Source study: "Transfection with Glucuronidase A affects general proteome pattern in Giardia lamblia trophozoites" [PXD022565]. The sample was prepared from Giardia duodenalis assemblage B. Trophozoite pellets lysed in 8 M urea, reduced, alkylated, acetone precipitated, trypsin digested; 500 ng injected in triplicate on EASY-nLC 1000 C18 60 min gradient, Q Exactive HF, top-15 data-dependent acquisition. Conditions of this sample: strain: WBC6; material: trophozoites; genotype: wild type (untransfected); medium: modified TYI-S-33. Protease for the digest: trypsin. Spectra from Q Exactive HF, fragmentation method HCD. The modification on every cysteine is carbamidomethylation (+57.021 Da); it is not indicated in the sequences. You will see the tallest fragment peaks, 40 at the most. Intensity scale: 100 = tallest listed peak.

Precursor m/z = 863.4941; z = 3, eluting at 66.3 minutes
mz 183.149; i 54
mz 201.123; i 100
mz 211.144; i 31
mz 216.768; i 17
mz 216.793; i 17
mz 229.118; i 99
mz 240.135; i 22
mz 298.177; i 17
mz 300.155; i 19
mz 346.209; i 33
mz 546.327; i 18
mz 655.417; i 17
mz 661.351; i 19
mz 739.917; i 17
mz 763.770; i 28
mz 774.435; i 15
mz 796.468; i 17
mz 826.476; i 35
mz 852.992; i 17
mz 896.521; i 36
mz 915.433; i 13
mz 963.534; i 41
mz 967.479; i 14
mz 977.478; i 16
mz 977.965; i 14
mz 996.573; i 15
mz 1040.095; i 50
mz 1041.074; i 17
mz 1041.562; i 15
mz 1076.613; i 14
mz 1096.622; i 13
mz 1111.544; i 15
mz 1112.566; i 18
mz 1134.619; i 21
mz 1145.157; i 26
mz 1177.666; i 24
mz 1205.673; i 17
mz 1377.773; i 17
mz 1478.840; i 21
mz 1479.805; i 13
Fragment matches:
201.123  a2
229.118  b2
183.149  internal PL-CO
1040.095  y20 2+
963.534  y9
896.521  y17 2+
826.476  y8
346.209  y3
211.144  internal PL
763.770  y22 3+
1145.157  y22 2+
1177.666  y11
1478.840  y14
300.155  b3
655.417  y6
298.177  internal PLS
739.917  y14 2+
796.468  y15 2+
852.992  y16 2+
1377.773  y13
996.573  y19 2+
1076.613  y10
1096.622  y21 2+
Possible identities:
1) DLAPLSSLSLLTSLTIHGNPLVAQK [0.99]
Elemental formula: C116H198N30O36
Calculated mass: 2587.4585 Da
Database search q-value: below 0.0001
Neutral mass: 2587.460 Da